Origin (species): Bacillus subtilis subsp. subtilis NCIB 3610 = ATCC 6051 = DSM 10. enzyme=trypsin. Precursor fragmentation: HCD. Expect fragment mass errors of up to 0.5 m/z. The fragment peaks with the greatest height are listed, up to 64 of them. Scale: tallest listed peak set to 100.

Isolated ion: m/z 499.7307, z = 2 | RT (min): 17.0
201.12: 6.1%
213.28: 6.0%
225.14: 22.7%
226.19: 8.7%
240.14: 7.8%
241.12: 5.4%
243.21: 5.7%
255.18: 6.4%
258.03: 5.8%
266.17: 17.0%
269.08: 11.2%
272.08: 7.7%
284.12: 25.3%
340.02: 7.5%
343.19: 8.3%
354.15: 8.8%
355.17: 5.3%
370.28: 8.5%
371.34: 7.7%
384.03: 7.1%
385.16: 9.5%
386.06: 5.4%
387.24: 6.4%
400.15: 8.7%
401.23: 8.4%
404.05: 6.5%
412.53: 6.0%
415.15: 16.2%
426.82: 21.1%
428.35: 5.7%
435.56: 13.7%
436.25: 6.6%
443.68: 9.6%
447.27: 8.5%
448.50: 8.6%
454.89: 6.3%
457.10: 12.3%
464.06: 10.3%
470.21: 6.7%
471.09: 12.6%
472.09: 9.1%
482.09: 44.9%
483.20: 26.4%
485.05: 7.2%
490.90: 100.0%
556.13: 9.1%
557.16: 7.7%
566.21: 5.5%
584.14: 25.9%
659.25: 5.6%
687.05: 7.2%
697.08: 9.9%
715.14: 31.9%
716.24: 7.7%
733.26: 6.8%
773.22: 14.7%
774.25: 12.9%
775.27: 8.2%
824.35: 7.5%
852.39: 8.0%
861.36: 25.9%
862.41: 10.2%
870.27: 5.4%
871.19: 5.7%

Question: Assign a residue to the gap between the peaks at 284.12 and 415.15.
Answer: Gap: 131.03 | Match: methionine (M) | Residue mass: 131.04

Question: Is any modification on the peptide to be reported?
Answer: Negative.

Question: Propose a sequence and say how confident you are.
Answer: HSDMIMHK (almost certain, 99%)

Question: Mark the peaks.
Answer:
ion	m/z
b(2)	225.14
y(2)-H2O	266.17
y(2)	284.12
b(3)	340.02
y(3)	415.15
b(4)	471.09
parent-H2O^2	490.90
b(5)-H2O	566.21
b(5)	584.14
y(5)	659.25
b(6)	715.14
b(6) iso1	716.24
b(7)	852.39
y(7)	861.36
y(7) iso1	862.41

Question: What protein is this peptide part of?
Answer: Plipastatin synthase subunit D (ppsD, P94459), residues 1675 to 1682.

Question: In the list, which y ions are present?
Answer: y2, y3, y5 and y7.